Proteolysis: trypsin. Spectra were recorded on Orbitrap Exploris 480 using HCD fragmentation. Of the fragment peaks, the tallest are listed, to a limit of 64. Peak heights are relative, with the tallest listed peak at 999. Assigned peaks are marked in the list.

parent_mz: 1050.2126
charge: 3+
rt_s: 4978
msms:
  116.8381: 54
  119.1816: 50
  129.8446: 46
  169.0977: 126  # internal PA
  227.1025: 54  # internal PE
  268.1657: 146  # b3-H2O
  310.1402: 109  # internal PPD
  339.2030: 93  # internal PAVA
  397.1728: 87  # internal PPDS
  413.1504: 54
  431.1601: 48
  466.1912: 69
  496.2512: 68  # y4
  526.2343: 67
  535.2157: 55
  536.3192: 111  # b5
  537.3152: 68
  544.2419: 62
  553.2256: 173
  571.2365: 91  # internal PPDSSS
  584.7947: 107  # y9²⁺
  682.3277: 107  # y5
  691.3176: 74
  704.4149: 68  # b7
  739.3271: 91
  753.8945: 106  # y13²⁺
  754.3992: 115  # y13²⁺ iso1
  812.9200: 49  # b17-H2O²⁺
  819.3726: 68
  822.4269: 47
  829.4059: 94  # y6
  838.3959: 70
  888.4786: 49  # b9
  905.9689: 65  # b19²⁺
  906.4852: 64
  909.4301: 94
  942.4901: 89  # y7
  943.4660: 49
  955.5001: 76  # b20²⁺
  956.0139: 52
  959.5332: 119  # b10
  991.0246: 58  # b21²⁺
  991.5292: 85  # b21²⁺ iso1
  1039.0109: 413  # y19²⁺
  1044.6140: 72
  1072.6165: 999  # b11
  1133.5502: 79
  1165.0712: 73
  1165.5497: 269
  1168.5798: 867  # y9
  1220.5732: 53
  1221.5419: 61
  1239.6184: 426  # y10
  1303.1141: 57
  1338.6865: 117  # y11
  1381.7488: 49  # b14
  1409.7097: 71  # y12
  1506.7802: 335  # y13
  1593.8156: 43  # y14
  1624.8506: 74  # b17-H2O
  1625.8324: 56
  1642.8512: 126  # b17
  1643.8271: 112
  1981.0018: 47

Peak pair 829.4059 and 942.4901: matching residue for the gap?
gap=113.0842; residue=leucine or isoleucine (L/I); residue mass=113.0841

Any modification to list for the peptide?
None to report.

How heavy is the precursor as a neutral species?
The m/z less the proton mass (1.00728), all multiplied by 3, is 3147.616 Da.

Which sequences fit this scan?
#1 ALTLHPAPSALPPDSSSPAVAPELFWGTYR: 99%

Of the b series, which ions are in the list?
b5, b7, b9, b10, b11, b14, b17, b19, b20 and b21.

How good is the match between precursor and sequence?
The error is +4.1 ppm relative to the theoretical m/z of 1050.2083.